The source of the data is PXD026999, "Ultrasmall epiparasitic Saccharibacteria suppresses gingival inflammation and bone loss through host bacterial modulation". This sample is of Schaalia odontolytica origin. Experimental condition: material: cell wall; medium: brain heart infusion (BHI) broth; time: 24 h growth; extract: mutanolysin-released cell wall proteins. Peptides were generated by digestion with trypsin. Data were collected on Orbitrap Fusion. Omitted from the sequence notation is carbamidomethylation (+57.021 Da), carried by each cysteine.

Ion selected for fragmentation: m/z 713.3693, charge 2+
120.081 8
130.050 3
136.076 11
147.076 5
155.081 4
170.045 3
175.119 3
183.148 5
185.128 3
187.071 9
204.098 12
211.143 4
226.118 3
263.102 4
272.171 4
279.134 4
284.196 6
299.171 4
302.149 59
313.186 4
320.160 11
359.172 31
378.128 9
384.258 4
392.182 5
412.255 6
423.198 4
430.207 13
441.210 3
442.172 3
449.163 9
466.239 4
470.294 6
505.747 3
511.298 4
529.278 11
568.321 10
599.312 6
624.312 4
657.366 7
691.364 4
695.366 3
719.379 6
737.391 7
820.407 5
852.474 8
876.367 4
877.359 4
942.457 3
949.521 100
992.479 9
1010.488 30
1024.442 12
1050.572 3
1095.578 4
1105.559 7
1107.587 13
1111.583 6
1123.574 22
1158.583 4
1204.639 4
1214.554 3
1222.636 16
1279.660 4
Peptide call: THNIGTLGTDLVGQ
Certainty: 99%
Runners-up: n/a
Chemical formula: C60H100N18O22
Monoisotopic mass: 1424.7260 Da
Precursor error: -1.3 ppm
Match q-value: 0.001
Protein's organism: Schaalia odontolytica
Neutral mass: 1424.724 Da
Order taken from the database: T1-I4, G5-T6, G8-D10
Annotated peaks:
120.081 8 none
130.050 3 y1-NH3
136.076 11 none
147.076 5 y1
155.081 4 none
170.045 3 none
175.119 3 none
183.148 5 none
185.128 3 none
187.071 9 y2-NH3
204.098 12 y2
211.143 4 none
226.118 3 none
263.102 4 none
272.171 4 none
279.134 4 none
284.196 6 none
299.171 4 none
302.149 59 none
313.186 4 none
320.160 11 none
359.172 31 none
378.128 9 none
384.258 4 none
392.182 5 none
412.255 6 none
423.198 4 none
430.207 13 none
441.210 3 none
442.172 3 none
449.163 9 none
466.239 4 b4
470.294 6 none
505.747 3 b10++
511.298 4 none
529.278 11 none
568.321 10 none
599.312 6 none
624.312 4 b6
657.366 7 none
691.364 4 none
695.366 3 none
719.379 6 b7-H2O
737.391 7 b7
820.407 5 none
852.474 8 none
876.367 4 none
877.359 4 none
942.457 3 none
949.521 100 none
992.479 9 b10-H2O
1010.488 30 b10
1024.442 12 none
1050.572 3 none
1095.578 4 a11
1105.559 7 b11-H2O
1107.587 13 none
1111.583 6 none
1123.574 22 b11
1158.583 4 none
1204.639 4 b12-H2O
1214.554 3 none
1222.636 16 b12
1279.660 4 b13